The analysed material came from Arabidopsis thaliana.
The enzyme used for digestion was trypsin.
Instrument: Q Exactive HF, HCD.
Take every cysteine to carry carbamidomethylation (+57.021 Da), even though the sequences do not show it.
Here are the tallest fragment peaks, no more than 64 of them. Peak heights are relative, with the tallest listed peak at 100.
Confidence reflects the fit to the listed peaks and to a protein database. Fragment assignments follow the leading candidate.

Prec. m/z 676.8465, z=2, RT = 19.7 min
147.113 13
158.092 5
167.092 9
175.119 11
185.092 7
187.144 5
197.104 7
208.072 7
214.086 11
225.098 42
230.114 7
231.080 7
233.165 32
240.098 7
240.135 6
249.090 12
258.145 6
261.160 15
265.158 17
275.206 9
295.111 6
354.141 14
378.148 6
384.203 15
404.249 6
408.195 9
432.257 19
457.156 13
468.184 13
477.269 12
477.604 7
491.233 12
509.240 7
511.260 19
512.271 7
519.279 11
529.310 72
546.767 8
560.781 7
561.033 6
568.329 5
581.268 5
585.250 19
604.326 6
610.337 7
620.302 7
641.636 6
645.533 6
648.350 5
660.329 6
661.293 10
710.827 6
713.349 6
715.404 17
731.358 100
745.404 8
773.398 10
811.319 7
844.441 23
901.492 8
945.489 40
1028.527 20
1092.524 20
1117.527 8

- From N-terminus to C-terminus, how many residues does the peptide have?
  11 residues.

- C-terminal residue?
  Lysine (K)

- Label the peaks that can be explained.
  147.113 y(1) +K
275.206 y(2) +K
404.249 y(3) +E
519.279 y(4) +D
731.358 y(6) +PD
844.441 y(7) +L
945.489 y(8) +T
1092.524 y(9) +M[Oxidation]
546.767 y(9)^2+
620.302 y(10)^2+ +F
261.160 b(2) +LF
408.195 b(3) +M[Oxidation]
509.240 b(4) +T
713.349 y(6)-18
1028.527 y(9)-64
491.233 b(4)-18
233.165 a(2)
457.156 internal-PDDE
585.250 internal-PDDEK

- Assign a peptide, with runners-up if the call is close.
  LFM[Oxidation]TLPDDEKK
Certainty: high
Also possible: nothing close

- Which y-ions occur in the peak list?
  y1, y2, y3, y4, y6, y7, y8, y9 and y10.

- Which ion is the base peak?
  The peak at m/z 731.358 is the ion y(6), which here means the last 6 residues (PDDEKK), charge 1+.

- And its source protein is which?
  Oil body-associated protein 1A (OBAP1A, Q9ZVY7), residues 100 to 110.

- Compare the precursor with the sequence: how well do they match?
  With a calculated m/z of 676.8420, the error comes to +6.7 ppm.